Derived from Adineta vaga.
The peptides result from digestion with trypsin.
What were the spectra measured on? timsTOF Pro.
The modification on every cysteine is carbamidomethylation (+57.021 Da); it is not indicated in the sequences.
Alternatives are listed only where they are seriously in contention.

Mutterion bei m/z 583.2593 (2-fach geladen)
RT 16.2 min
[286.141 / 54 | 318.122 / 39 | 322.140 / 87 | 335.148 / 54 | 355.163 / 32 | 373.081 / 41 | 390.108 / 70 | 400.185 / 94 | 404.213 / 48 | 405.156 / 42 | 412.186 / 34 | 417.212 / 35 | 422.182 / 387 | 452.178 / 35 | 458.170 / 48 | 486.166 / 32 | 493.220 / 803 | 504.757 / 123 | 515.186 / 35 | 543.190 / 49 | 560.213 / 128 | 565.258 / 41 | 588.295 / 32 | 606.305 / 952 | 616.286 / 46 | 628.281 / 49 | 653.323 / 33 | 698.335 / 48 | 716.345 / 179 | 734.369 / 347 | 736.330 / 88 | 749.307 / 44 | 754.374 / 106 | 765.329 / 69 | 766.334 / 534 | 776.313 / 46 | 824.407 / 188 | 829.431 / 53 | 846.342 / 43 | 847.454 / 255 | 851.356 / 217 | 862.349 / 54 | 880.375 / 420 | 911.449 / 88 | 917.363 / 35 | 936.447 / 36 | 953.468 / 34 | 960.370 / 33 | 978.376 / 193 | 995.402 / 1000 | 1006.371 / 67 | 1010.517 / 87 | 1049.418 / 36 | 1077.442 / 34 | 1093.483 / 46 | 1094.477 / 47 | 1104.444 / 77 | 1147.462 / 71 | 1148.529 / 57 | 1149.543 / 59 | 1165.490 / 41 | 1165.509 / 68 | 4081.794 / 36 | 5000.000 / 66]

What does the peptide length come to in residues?
It has 10 residues.

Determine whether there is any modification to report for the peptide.
No reportable modification.

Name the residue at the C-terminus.
Arginine, symbol R.

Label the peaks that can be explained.
335.148 (y2+), 422.182 (y3+), 493.220 (y4+), 606.305 (y5+), 766.334 (y6+), 880.375 (y7+), 995.402 (y8+), 1094.477 (y9+), 286.141 (b3+), 400.185 (b4+), 560.213 (b5+), 318.122 (y2-NH3+), 405.156 (y3-NH3+), 588.295 (y5-H2O+), 749.307 (y6-NH3+), 978.376 (y8-NH3+), 1077.442 (y9-NH3+), 543.190 (b5-NH3+), 1165.509 (p+), 390.108 (internal-DNC)

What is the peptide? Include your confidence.
AVDNCLASCR - 0.99

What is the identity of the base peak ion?
It is y8+ at m/z 995.402: the last 8 residues (DNCLASCR), charge 1+.

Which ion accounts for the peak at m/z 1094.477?
Peak m/z 1094.477 -> y9+: the last 9 residues (VDNCLASCR), charge 1+.

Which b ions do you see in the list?
b3, b4 and b5.

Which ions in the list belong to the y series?
y2, y3, y4, y5, y6, y7, y8 and y9.